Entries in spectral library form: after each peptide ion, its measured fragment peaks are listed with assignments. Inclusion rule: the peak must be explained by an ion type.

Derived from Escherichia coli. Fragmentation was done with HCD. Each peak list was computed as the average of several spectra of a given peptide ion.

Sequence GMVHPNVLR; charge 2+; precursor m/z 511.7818
72.081[285] imm V
86.097[281] imm L/I
110.072[1000] imm H
161.074[132] a2
175.119[291] y1
189.069[177] b2
209.139[97] VH-CO internal
212.103[42] PN internal
237.134[132] VH internal
311.171[53] PNV internal
368.216[111] y6++
397.201[156] a4
425.196[129] b4
598.366[1000] y5
735.426[163] y6
Confidence in the match: 99%

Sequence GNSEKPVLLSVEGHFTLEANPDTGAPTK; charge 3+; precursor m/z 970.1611
129.103[1000] y1-H2O
130.086[144] y1-NH3
147.113[325] y1
169.134[123] PV-CO internal
172.072[201] b2
197.129[151] PV internal
241.093[172] b3-H2O
248.161[146] y2
259.104[195] b3
310.213[160] PVL internal
327.204[138] y3-H2O
345.215[664] y3
370.135[327] b4-H2O
388.147[131] b4
416.253[122] y4
574.320[325] y6
786.401[388] y8
900.440[150] y9
1100.527[169] y11
1197.120[160] y23++
1197.619[264] y23++ iso1
1213.605[136] y12
1314.652[206] y13
Confidence in the match: 99%